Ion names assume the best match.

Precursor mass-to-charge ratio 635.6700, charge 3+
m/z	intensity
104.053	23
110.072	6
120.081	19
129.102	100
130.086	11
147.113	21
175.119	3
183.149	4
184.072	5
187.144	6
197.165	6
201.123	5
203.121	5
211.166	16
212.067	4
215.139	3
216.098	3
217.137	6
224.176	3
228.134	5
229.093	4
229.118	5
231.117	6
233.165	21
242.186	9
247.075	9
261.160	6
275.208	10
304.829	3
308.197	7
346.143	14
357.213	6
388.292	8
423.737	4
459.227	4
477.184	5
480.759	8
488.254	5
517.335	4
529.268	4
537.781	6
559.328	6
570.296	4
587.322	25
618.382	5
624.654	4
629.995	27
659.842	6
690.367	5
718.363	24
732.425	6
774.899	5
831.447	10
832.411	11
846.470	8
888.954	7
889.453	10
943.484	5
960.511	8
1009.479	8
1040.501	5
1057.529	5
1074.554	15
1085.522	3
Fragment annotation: 104.053 [M immonium], 129.102 [y1-H2O+], 130.086 [y1-NH3+], 147.113 [y1+], 201.123 [int. ID-CO], 203.121 [int. MV-CO], 216.098 [int. NT], 224.176 [b2-H2O+], 228.134 [int. IN], 229.093 [int. NN], 229.118 [int. ID], 231.117 [int. MV], 242.186 [b2+], 247.075 [int. DM], 275.208 [y2+], 346.143 [int. DMV], 357.213 [b3+], 388.292 [y3+], 423.737 [y7++], 459.227 [int. IDMV], 477.184 [int. DMVM], 480.759 [y8++], 488.254 [b4+], 517.335 [y4+], 529.268 [y9-NH3++], 537.781 [y9++], 559.328 [a5+], 570.296 [b5-NH3+], 587.322 [b5+], 618.382 [y5+], 629.995 [precursor-NH3+++], 659.842 [y11++], 690.367 [a6+], 718.363 [b6+], 732.425 [y6+], 774.899 [y13++], 831.447 [b7+], 832.411 [y14++], 846.470 [y7+], 888.954 [y15++], 889.453 [y15++ isotope], 943.484 [y8-NH3+], 960.511 [y8+], 1057.529 [y9-NH3+], 1074.554 [y9+]
Hits:
- KIDMVMINNNNTELKK (prob. 99%)
Mass error: +1.2 ppm | Bond coverage: 15 of 15 | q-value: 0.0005 | Protein: Oligopeptide-binding protein OppA (oppA, P24141) | Location: 247-262 | Protein's organism: Bacillus subtilis | Measured neutral mass: 1903.988 Da

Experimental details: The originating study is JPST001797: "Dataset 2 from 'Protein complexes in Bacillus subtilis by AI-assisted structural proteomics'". The specimen is from Bacillus subtilis subsp. subtilis str. 168. The sample: strain: 168; material: cell debris (insoluble fraction); treatment: in-cell crosslinking with DSSO; fraction: SCX 14. The protease used was trypsin. Tandem mass spectra were obtained on Q Exactive HF.